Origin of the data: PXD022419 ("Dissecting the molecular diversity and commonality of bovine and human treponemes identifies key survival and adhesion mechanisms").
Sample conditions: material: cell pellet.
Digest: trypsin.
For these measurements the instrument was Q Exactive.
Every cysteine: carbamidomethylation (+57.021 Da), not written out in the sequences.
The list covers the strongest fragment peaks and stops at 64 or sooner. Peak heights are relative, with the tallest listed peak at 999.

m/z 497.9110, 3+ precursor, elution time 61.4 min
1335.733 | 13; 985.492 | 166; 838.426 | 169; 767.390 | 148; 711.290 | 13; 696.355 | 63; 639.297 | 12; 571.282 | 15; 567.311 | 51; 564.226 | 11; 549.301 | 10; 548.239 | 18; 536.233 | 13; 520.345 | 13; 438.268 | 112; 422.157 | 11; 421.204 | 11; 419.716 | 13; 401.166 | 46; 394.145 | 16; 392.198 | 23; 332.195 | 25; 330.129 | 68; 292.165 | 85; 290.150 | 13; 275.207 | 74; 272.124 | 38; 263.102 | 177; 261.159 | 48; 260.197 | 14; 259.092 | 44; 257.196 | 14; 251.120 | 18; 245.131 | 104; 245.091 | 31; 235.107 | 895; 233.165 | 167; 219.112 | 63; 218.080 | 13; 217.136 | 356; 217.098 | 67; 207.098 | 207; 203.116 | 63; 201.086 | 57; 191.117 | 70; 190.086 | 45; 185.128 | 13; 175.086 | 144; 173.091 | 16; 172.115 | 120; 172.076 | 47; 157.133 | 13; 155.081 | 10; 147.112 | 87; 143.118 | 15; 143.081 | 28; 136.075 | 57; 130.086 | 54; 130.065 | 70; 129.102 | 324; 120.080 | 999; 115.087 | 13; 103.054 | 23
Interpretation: DFMLFAAEEYKK (99%)
Modified residues: none
Formula: C70H102N14O20S
Matched intensity: 83%
Backbone bonds with an ion: 10 of 11
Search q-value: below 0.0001
Source protein: Maltodextrin-binding protein (HMPREF9195_02129, A0AA87NKD9)
Precursor neutral mass: 1490.711 Da
Order taken from the database: D1-F2
Fragment matches: AA-CO internal at 115.087 | immonium F at 120.080 | y1-H2O at 129.102 | y1-NH3 at 130.086 | immonium Y at 136.075 | AA internal at 143.081 | y1 at 147.112 | AE-CO internal at 173.091 | FA-CO internal at 191.117 | AE internal at 201.086 | ML-CO internal at 217.136 | FA internal at 219.112 | LF-CO internal at 233.165 | a2 at 235.107 | b2-H2O at 245.091 | ML internal at 245.131 | y2-H2O at 257.196 | EE internal at 259.092 | LF internal at 261.159 | b2 at 263.102 | AAE internal at 272.124 | y2 at 275.207 | FAA internal at 290.150 | YK internal at 292.165 | AEE internal at 330.129 | LFA internal at 332.195 | FML internal at 392.198 | b3 at 394.145 | AAEE internal at 401.166 | y7++ at 419.716 | EYK internal at 421.204 | EEY internal at 422.157 | y3 at 438.268 | y4-H2O at 549.301 | y4 at 567.311 | y5 at 696.355 | y6 at 767.390 | y7 at 838.426 | y8 at 985.492